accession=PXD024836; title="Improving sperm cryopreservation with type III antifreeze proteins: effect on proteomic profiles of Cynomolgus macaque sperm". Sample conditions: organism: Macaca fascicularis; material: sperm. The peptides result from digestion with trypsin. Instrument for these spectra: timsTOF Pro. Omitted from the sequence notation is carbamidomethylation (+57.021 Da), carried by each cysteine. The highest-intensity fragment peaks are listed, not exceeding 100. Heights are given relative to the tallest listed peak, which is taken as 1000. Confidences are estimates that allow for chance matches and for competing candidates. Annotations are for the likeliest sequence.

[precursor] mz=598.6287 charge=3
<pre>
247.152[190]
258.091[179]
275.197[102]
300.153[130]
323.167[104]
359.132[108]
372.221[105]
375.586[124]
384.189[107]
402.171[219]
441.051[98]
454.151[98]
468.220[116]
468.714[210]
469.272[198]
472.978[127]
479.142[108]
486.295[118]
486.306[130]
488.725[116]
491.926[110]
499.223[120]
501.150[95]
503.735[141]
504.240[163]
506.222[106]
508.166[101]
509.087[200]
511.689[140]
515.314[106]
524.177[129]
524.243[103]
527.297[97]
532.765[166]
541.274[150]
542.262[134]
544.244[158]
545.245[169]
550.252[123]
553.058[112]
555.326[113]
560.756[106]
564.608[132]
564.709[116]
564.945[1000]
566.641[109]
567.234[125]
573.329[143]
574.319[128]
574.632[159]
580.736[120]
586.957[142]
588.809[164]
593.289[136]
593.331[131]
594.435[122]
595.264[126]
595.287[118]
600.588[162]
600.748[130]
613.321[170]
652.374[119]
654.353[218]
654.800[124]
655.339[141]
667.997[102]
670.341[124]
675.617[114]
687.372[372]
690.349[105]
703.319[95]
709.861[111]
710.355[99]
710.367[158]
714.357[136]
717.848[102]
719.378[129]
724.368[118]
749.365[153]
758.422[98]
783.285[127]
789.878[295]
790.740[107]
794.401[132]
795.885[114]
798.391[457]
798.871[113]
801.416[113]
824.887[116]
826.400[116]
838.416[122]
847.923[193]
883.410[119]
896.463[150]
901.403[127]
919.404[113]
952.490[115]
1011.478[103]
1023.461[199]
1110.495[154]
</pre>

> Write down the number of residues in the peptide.
Residues: 16.

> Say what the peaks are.
486.31: y4
573.33: y5
687.37: y6
758.42: y7
541.27: y10++
654.35: y12++
798.39: y14++
359.13: b3
654.80: b12++
703.32: b13++
372.22: y3-NH3
469.27: y4-NH3
555.33: y5-H2O
670.34: y6-NH3
532.77: y10-NH3++
588.81: y11-H2O++
709.86: y13-NH3++
789.88: y14-NH3++
838.42: y15-NH3++
300.15: int. LAD
710.37: y13-NH3++ M+1

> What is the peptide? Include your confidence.
1. TPCQLLADHANSPNKK (0.99)